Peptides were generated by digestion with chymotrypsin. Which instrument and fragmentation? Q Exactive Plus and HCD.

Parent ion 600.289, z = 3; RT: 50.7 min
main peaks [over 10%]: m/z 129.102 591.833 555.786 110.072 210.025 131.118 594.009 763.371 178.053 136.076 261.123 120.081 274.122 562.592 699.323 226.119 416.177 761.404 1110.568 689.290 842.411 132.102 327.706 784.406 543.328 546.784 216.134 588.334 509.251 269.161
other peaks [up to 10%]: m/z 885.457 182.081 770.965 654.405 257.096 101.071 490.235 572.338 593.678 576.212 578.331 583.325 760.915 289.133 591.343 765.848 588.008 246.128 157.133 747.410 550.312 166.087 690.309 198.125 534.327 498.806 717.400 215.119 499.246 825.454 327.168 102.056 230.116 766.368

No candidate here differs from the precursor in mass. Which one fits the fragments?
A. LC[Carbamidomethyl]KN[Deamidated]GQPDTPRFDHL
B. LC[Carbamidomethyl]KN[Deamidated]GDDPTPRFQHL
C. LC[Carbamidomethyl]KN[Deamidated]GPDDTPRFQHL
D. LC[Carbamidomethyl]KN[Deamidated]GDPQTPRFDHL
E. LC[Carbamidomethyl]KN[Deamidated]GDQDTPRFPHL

Choose D, LC[Carbamidomethyl]KN[Deamidated]GDPQTPRFDHL.

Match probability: 95%
Ions assigned: [(101.071, "Imm-Q"), (110.072, "Imm-H"), (120.081, "Imm-F"), (132.102, "y_1"), (246.128, "a_2"), (269.161, "y_2"), (274.122, "b_2"), (416.177, "int(KN[Deamidated]GD)"), (509.251, "y_13^3"), (546.784, "y_9-H2O^2"), (555.786, "y_9^2"), (562.592, "y_14^3"), (689.290, "b_6"), (699.323, "y_12^2"), (763.371, "y_13^2"), (765.848, "b_13^2"), (784.406, "y_6"), (885.457, "y_7"), (1110.568, "y_9")]